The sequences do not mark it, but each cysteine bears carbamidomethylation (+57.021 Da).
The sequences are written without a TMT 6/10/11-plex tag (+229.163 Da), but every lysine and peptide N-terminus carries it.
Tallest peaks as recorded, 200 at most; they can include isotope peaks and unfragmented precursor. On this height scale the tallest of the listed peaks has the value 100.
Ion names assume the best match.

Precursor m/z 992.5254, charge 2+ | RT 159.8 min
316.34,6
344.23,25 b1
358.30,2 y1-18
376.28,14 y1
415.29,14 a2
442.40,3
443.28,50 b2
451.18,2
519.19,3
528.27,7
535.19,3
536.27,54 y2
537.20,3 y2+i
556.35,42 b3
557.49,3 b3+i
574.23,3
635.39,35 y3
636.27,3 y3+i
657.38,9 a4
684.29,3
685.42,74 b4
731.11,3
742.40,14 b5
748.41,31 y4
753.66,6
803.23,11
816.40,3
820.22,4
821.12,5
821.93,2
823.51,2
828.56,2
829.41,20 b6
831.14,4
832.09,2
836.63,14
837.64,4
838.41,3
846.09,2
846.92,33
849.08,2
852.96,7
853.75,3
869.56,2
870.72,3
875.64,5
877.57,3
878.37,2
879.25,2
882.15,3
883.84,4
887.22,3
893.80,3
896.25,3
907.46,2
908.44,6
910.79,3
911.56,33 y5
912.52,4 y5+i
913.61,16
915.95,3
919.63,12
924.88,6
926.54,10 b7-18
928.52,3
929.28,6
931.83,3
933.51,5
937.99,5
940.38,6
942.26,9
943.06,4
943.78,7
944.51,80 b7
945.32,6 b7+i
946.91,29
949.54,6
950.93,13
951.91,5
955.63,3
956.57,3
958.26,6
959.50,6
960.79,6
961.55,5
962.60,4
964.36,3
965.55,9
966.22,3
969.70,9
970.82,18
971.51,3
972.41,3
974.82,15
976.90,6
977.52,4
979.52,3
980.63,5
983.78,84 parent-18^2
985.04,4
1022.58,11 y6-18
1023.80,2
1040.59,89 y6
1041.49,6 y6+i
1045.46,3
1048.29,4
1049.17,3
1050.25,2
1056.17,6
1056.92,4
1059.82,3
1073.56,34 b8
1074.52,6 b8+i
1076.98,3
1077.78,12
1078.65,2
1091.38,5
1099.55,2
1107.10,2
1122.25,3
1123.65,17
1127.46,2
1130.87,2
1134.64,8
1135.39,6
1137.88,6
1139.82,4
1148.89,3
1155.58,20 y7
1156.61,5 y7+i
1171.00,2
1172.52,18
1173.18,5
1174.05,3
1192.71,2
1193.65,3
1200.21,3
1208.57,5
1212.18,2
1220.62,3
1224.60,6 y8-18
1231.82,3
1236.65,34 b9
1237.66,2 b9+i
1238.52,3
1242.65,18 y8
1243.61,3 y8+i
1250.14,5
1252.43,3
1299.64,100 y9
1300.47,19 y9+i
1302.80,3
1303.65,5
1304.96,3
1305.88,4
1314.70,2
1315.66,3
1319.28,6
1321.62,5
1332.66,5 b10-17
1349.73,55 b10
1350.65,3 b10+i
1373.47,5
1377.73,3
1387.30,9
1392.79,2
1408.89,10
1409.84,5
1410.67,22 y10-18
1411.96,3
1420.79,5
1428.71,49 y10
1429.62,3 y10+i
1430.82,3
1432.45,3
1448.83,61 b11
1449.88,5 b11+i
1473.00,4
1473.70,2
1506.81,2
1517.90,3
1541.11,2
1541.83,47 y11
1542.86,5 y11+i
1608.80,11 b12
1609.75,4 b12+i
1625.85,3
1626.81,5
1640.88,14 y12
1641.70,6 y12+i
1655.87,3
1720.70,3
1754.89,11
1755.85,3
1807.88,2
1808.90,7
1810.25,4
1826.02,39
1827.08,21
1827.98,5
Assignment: NVLEGSDEYLVCK
Match probability: 0.99
PTMs: only the fixed ones; Chemical formula: C81[13C]8H144N18[15N]2O28S; Calculated mass: 1983.0389 Da; Mass error: -1.3 ppm; Matched intensity: 61%

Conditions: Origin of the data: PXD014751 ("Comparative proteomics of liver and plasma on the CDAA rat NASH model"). This one is from Rattus norvegicus. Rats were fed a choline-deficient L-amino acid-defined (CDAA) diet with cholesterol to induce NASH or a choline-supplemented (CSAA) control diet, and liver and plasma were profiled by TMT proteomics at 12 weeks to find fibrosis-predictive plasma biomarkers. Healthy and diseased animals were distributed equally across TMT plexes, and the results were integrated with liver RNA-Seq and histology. The digesting enzyme was trypsin. Instrument used: Orbitrap Fusion Lumos. Fragmentation used: CID. Fragment masses are of low resolution, good to about 0.5 m/z.